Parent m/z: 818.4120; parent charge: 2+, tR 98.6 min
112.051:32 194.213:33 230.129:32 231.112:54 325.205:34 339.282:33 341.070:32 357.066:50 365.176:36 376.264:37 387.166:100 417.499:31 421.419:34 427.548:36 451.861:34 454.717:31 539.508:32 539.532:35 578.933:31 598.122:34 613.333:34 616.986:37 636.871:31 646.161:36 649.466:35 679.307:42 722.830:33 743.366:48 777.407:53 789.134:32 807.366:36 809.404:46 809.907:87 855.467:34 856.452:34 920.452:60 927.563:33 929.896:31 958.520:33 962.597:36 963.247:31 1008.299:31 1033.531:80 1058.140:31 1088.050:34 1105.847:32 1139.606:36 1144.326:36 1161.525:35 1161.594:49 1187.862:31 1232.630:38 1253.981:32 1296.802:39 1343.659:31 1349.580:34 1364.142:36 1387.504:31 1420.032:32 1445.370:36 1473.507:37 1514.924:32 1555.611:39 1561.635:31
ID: QFQAQLLQM(ox)IEDR (99%)
Chemical formula: C70H114N20O23S | Calculated mass: 1634.8086 Da | Precursor error: +0.5 ppm | Share of listed intensity explained: 26% | From protein: peptidylprolyl isomerase (CHLRE_01g001750v5, A8JD56) | Residues: 415-427 | Species: Chlamydomonas reinhardtii | Neutral mass: 1634.809 Da
Fragment ions:
387.166 → b3-NH3
679.307 → y5
743.366 → y6-CH4SO
807.366 → y6
809.404 → prec-H2O^2
809.907 → prec-H2O^2 13C
856.452 → y7-CH4SO
920.452 → y7
1033.531 → y8
1161.594 → y9
1232.630 → y10
1343.659 → y11-NH3

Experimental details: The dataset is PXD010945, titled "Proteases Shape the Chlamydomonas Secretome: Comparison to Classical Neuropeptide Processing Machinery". The sample is from Chlamydomonas reinhardtii. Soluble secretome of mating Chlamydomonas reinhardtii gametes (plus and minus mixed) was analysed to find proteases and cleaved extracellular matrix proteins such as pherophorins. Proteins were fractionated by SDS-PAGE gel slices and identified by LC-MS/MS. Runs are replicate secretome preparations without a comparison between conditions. Sample details: material: soluble secretome of mating gametes; extract: SDS-PAGE gel slice, tryptic digest. The digesting enzyme was trypsin. The experiment used Orbitrap Fusion as its mass spectrometer.